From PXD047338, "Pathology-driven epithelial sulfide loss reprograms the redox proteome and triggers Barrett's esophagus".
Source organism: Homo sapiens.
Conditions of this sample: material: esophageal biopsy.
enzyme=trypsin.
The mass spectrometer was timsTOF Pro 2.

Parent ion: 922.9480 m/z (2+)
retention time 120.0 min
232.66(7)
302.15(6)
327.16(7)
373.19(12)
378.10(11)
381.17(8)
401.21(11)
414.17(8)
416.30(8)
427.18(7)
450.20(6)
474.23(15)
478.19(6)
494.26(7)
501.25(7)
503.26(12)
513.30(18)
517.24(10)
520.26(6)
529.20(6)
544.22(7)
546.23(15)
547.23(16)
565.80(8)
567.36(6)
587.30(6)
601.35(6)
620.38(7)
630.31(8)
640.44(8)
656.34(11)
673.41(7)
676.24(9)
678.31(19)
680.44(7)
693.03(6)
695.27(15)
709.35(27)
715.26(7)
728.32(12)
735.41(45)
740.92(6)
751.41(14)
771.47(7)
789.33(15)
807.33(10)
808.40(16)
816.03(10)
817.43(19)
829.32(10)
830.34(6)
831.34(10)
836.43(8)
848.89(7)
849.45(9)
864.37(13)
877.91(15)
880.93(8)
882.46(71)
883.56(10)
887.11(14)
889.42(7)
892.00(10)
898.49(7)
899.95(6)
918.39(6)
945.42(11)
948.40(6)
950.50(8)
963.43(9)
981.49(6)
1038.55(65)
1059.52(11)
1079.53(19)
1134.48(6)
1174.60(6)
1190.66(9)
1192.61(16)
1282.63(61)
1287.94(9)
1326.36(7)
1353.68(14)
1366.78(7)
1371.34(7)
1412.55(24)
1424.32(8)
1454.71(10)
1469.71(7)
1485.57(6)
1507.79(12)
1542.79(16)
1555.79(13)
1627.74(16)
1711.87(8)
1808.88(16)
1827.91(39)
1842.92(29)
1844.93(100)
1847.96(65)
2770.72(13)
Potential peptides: {"LSW(+3.99)TADEGVFDNFVLK": "85%"}
Molecular formula: C85H125N19O27
Matched intensity: 28%
Bonds covered: 9 of 15
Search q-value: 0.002
Source protein: Tenascin (TNC, P24821)
Location: 1638-1653
Taxon: Homo sapiens
Precursor neutral mass: 1843.881 Da
Stretches of unproven order: L1-W3, N12-K16
Ions assigned: 373.19 [b3-H2O] | 450.20 [int(SW(+3.99)TA)] | 474.23 [b4-H2O] | 478.19 [int(W(+3.99)TAD)] | 620.38 [y5] | 678.31 [b6] | 735.41 [y6] | 789.33 [b7-H2O] | 864.37 [b8] | 882.46 [y7] | 945.42 [b9-H2O] | 963.43 [b9] | 1038.55 [y9] | 1282.63 [y11] | 1353.68 [y12] | 1454.71 [y13] | 1627.74 [y14-NH3]